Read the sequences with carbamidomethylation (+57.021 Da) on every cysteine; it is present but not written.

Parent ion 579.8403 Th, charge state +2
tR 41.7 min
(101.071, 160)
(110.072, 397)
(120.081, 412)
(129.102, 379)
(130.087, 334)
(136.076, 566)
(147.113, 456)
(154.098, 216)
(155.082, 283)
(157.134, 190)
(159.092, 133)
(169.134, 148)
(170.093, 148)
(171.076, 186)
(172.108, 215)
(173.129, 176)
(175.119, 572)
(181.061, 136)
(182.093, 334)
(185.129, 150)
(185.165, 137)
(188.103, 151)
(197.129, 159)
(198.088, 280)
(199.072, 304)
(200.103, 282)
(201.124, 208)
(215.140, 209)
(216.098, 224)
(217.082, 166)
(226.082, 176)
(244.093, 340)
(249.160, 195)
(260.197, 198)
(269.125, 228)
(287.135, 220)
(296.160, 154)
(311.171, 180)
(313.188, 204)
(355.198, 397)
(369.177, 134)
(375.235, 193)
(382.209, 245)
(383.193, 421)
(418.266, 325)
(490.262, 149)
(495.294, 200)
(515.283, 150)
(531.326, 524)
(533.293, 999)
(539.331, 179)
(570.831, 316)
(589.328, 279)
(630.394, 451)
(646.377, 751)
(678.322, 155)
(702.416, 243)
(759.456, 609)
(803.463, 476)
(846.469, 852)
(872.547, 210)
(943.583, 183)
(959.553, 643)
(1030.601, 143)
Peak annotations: 101.071 [a1]; 129.102 [y1-H2O]; 130.087 [y1-NH3]; 147.113 [y1]; 188.103 [a2]; 198.088 [b2-H2O]; 199.072 [b2-NH3]; 216.098 [b2]; 260.197 [y2]; 269.125 [b3-H2O]; 287.135 [b3]; 382.209 [b4-H2O]; 383.193 [b4-NH3]; 418.266 [y4]; 495.294 [b5-H2O]; 515.283 [y5-H2O]; 533.293 [y5]; 570.831 [p-H2O++]; 646.377 [y6]; 759.456 [y7]; 872.547 [y8]; 943.583 [y9]
Call: QSALLIN[+0.9840]GTLK
Confidence: almost certain, 99%
Precursor mass error: +0.4 ppm
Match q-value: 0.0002
From protein: SWI/SNF-related matrix-associated actin-dependent regulator of chromatin subfamily A member 2 (SMARCA2, P51531)
Residues: 715-725
Taxon: Homo sapiens
Observed mass: 1157.666 Da
Order taken from the database: Q1-S2, G8-T9

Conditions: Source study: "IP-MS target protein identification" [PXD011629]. The proteins underwent trypsin digestion. Fragmentation type: HCD.